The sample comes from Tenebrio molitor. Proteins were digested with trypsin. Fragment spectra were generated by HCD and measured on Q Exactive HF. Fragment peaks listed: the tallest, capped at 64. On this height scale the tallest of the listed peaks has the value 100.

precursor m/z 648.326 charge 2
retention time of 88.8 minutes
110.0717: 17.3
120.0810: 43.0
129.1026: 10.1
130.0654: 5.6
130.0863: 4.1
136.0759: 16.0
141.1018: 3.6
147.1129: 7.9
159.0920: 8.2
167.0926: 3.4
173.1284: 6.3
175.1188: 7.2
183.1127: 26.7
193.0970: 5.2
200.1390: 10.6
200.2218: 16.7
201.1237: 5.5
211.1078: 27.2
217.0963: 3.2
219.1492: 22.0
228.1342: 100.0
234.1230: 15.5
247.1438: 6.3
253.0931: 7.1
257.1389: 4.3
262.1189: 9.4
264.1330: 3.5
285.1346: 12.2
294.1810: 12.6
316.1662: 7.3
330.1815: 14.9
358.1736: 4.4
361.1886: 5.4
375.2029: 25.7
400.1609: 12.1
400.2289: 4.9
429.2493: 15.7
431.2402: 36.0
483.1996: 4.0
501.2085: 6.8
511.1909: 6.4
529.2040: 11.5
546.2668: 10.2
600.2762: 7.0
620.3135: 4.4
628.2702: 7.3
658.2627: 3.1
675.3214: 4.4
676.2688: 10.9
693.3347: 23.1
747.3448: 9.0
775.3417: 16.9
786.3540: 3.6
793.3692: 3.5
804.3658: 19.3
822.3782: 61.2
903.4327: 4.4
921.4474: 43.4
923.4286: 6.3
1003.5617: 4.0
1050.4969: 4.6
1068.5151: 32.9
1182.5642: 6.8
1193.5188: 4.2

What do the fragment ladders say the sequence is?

Precursor at m/z 648.326 and 2+, hence neutral mass 1294.637 Da.

y-ion series, C-terminus onward, starting at 19.018 (water plus a proton):
y1 147.1129: +128.0951 = K
y2 294.1810: +147.0681 = F
y3 431.2402: +137.0592 = H
y4 546.2668: +115.0266 = D
y5 693.3347: +147.0679 = F
y6 822.3782: +129.0435 = E
y7 921.4474: +99.0692 = V
y8 1068.5151: +147.0677 = F
y9 1182.5642: +114.0491 = N
What is left from the last y ion to MH+: 113.08 = L/I

b-ion series, N-terminus onward, starting at 1.007 (a proton):
b2 228.1342: +227.1269 = a mass that would fit A + R, or L/I + N, or Q + V
b3 375.2029: +147.0687 = F

The peptide in the match is LNFVEFDHFK, at 1294.635 Da by calculation. The ladders do not distinguish L from I.

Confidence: high, 99%
Matched peaks:
mz,ion
110.0717,imm. H
120.0810,imm. F
129.1026,y1-H2O
130.0863,y1-NH3
147.1129,y1
200.1390,a2
211.1078,b2-NH3
219.1492,int(FV-CO)
228.1342,b2
234.1230,int(NF-CO)
247.1438,int(FV)
253.0931,int(DH)
257.1389,int(HF-CO)
262.1189,int(NF)
285.1346,int(HF)
294.1810,y2
358.1736,b3-NH3
361.1886,int(NFV)
375.2029,b3
400.1609,int(FDH)
431.2402,y3
529.2040,int(EFDH)
546.2668,y4
675.3214,y5-H2O
693.3347,y5
804.3658,y6-H2O
822.3782,y6
903.4327,y7-H2O
921.4474,y7
1050.4969,y8-H2O
1068.5151,y8
1182.5642,y9